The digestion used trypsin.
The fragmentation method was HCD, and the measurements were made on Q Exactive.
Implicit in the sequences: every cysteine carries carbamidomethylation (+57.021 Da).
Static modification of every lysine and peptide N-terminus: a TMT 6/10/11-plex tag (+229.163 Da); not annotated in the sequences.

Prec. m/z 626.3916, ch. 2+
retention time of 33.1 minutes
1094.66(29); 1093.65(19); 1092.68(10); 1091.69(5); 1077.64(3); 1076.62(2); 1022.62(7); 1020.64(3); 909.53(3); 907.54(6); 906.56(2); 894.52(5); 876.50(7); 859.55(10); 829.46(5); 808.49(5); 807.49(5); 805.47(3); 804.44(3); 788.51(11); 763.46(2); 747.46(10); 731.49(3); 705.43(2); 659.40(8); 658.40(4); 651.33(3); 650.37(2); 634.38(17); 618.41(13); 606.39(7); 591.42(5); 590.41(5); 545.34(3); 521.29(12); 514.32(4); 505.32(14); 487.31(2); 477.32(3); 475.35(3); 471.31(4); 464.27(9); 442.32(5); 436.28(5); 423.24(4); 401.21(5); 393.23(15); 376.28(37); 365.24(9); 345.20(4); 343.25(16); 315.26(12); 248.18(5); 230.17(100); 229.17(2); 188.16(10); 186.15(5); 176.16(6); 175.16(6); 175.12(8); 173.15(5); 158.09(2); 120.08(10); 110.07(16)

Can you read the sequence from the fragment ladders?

The 2+ precursor ion, m/z 626.3916, has neutral mass 1250.769 Da.

In the y series, reading runs from the C-terminus and begins at water plus a proton (19.018):
y1 376.28: +357.26 = K(+229.16)
y2 505.32: +129.04 = E
y3 618.41: +113.09 = L/I
y4 731.49: +113.08 = L/I
y5 788.51: +57.02 = G
y6 859.55: +71.04 = A
End of the y ladder to MH+: 392.23 = Y with the terminal +229.16

In the b series, reading runs from the N-terminus and begins at a proton (1.007):
b1 393.23: +392.22 = Y with the terminal +229.16
b2 464.27: +71.04 = A
b3 521.29: +57.02 = G
b4 634.38: +113.09 = L/I
b5 747.46: +113.08 = L/I
b6 876.50: +129.04 = E
(MH+ - H2O) less the final b ion: 357.27 = K(+229.16)

Result: YAGLLEK, 1250.764 Da (calculated). These steps cannot tell L from I.

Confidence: very high
Assignments: intact tag 230.17, a(1) 365.24, y(1) 376.28, b(1) 393.23, a(2) 436.28, b(2) 464.27, y(2)-18 487.31, y(2) 505.32, b(3) 521.29, a(4) 606.39, y(3) 618.41, b(4) 634.38, y(4) 731.49, b(5) 747.46, y(5) 788.51, y(6) 859.55, b(6) 876.50